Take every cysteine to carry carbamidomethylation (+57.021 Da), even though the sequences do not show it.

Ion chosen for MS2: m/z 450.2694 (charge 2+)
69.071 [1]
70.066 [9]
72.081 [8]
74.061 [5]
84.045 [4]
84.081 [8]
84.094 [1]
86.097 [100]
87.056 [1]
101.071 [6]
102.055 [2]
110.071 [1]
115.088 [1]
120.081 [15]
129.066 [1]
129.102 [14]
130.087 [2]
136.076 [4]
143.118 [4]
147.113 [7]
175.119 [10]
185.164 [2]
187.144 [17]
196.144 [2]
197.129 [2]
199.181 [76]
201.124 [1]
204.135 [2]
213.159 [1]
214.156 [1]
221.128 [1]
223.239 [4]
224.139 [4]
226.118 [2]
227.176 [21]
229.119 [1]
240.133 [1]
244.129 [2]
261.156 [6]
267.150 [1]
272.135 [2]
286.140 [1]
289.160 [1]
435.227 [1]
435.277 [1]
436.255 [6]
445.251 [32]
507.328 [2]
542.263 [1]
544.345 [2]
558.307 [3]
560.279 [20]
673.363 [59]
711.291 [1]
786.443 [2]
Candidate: LILDGVNR
Confidence: near certain, 99%
PTMs: none | Elemental formula: C39H70N12O12 | Calculated monoisotopic mass: 898.5236 Da | Mass error: +0.7 ppm | Intensity explained: 69% | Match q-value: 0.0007 | Measured neutral mass: 898.524 Da
Matched peaks:
69.071 [1] <?>
70.066 [9] <?>
72.081 [8] <imm. V>
74.061 [5] <?>
84.045 [4] <?>
84.081 [8] <?>
84.094 [1] <?>
86.097 [100] <imm. L/I>
87.056 [1] <imm. N>
101.071 [6] <?>
102.055 [2] <?>
110.071 [1] <?>
115.088 [1] <?>
120.081 [15] <?>
129.066 [1] <?>
129.102 [14] <?>
130.087 [2] <?>
136.076 [4] <?>
143.118 [4] <?>
147.113 [7] <?>
175.119 [10] <y1>
185.164 [2] <?>
187.144 [17] <?>
196.144 [2] <?>
197.129 [2] <?>
199.181 [76] <a2>
201.124 [1] <int(LD-28)>
204.135 [2] <?>
213.159 [1] <?>
214.156 [1] <?>
221.128 [1] <?>
223.239 [4] <?>
224.139 [4] <?>
226.118 [2] <?>
227.176 [21] <b2>
229.119 [1] <int(LD)>
240.133 [1] <?>
244.129 [2] <?>
261.156 [6] <?>
267.150 [1] <?>
272.135 [2] <y2-17>
286.140 [1] <int(LDG)>
289.160 [1] <y2>
435.227 [1] <?>
435.277 [1] <?>
436.255 [6] <?>
445.251 [32] <y4>
507.328 [2] <?>
542.263 [1] <y5-18>
544.345 [2] <?>
558.307 [3] <?>
560.279 [20] <y5>
673.363 [59] <y6>
711.291 [1] <?>
786.443 [2] <y7>

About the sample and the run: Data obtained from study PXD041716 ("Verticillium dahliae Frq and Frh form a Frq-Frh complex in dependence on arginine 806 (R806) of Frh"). This sample is of Verticillium dahliae JR2 origin. The sample: strain: JR2; material: mycelium; medium: simulated xylem medium; time: 2 days; extract: GFP pull-down eluate. Protease for the digest: trypsin. The mass spectrometer was Q Exactive HF. The software merged each recognised isotope cluster into one peak at charge 1.